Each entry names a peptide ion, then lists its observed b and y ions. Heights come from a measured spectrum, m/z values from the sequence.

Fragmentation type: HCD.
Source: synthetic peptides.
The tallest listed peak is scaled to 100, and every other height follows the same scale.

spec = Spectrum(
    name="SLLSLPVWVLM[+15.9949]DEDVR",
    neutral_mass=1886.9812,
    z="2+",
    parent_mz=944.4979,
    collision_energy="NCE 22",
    Mz=[175.119, 201.123, 274.187, 314.207, 389.214, 401.239, 514.324, 518.257, 589.779, 611.376, 633.284, 687.840, 710.445, 744.382, 780.319, 787.898, 844.440, 893.403, 896.524, 900.982, 992.472, 995.592, 1108.677, 1178.551, 1255.712, 1277.620, 1370.739, 1374.672, 1487.756, 1499.781, 1574.788, 1614.808, 1687.872, 1713.877],
    y=[4, 9, 6, 11, 3, 19, 29, 2, 1, 2, 4, 39, 4, 11, 7, 6, 8, 14, 2, 1, 9, 2, 1, 14, 1, 3, 1, 100, 4, 1, 5, 1, 1, 1],
    label=["y1", "b2", "y2", "b3", "y3", "b4", "b5", "y4", "y9++", "b6", "y5", "y11++", "b7", "y12++", "y6", "y13++", "y14++", "y7", "b8", "y15++", "y8", "b9", "b10", "y9", "b11", "y10", "b12", "y11", "y12", "b13", "y13", "b14", "y14", "b15"]
)

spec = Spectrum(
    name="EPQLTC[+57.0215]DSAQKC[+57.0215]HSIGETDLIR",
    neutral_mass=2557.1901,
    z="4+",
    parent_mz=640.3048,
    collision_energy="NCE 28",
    Mz=[175.119, 401.287, 516.314, 543.279, 569.293, 572.290, 610.632, 617.362, 650.819, 663.975, 697.658, 714.867, 735.353, 746.404, 778.039, 778.896, 803.426, 810.390, 814.415, 857.931, 915.444, 995.459, 1003.542, 1045.983],
    y=[6, 6, 2, 3, 2, 7, 5, 6, 5, 39, 100, 7, 36, 4, 13, 3, 26, 4, 4, 7, 8, 6, 5, 3],
    label=["y1", "y3", "y4", "y14+++", "b5", "y15+++", "y16+++", "y5", "y11++", "y17+++", "y18+++", "y12++", "y19+++", "y6", "y20+++", "y13++", "y7", "y21+++", "y14++", "y15++", "y16++", "y17++", "y9", "y18++"]
)

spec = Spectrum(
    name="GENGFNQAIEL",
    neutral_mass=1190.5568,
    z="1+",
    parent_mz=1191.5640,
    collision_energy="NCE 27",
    Mz=[619.247, 747.306, 818.343, 931.427, 1060.469],
    y=[16, 23, 39, 42, 100],
    label=["b6", "b7", "b8", "b9", "b10"]
)

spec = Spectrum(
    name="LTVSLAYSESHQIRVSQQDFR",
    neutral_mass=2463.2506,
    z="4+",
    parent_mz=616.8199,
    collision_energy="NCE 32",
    Mz=[175.119, 215.139, 219.111, 322.187, 401.239, 471.916, 500.927, 518.270, 565.273, 572.952, 574.812, 627.306, 638.841, 650.985, 688.680, 707.371, 717.691, 748.424, 750.714, 750.887, 780.363, 815.408, 858.924, 879.432, 940.456, 975.974, 1032.516, 1076.032],
    y=[8, 50, 4, 100, 5, 3, 6, 5, 3, 19, 5, 23, 11, 39, 19, 16, 37, 6, 15, 31, 7, 31, 87, 3, 88, 77, 15, 27],
    label=["y1", "b2", "y3++", "y2", "b4", "y11+++", "y12+++", "y8++", "y4", "y14+++", "y9++", "y15+++", "y10++", "y16+++", "y17+++", "y11++", "y18+++", "b7", "y19+++", "y12++", "y6", "y13++", "y14++", "y7", "y15++", "y16++", "y17++", "y18++"]
)

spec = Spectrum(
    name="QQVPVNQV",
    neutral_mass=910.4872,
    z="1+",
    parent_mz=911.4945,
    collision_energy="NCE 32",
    Mz=[257.124, 356.193, 360.188, 556.309, 655.377],
    y=[31, 25, 33, 100, 19],
    label=["b2", "b3", "y3", "y5", "y6"]
)